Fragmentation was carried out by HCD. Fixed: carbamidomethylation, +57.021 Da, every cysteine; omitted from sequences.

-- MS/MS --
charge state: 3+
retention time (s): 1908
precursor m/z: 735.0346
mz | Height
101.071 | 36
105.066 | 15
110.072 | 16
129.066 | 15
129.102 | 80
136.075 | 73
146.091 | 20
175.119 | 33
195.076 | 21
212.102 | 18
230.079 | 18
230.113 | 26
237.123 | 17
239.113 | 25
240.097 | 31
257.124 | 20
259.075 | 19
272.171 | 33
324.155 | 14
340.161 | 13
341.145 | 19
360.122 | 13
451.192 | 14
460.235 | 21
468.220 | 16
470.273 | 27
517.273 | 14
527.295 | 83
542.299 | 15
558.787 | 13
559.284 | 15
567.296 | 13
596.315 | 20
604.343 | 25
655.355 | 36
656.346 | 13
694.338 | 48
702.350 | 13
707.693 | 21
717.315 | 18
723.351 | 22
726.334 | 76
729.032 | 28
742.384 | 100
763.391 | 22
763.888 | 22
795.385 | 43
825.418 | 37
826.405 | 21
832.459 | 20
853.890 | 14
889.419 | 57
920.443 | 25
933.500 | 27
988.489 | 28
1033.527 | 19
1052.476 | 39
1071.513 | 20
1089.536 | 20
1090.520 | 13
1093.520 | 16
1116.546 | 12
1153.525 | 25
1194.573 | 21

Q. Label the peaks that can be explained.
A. 101.071 a1, 136.075 Y immonium, 175.119 y1, 212.102 int(QT-H2O), 230.113 int(QT), 239.113 b2-H2O, 240.097 b2-NH3, 257.124 b2, 272.171 y2, 324.155 int(PPE), 340.161 b3-H2O, 341.145 b3-NH3, 460.235 b8-H2O^2, 468.220 b4-H2O, 470.273 y4, 517.273 b9-NH3^2, 527.295 y5, 567.296 b10-H2O^2, 596.315 b5-H2O, 655.355 y6, 729.032 precursor-H2O^3, 742.384 y7, 763.391 y14-CH4SO^2, 763.888 y14-CH4SO^2 iso1, 795.385 y14^2, 825.418 y8-CH4SO, 889.419 y8, 920.443 b8-NH3, 988.489 y9-CH4SO, 1033.527 b9-NH3, 1052.476 y9, 1089.536 y10-CH4SO, 1153.525 y10

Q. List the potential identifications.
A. QQTQKPPEITYM(ox)SQGPTPR
P(correct): 99%
Not ruled out: -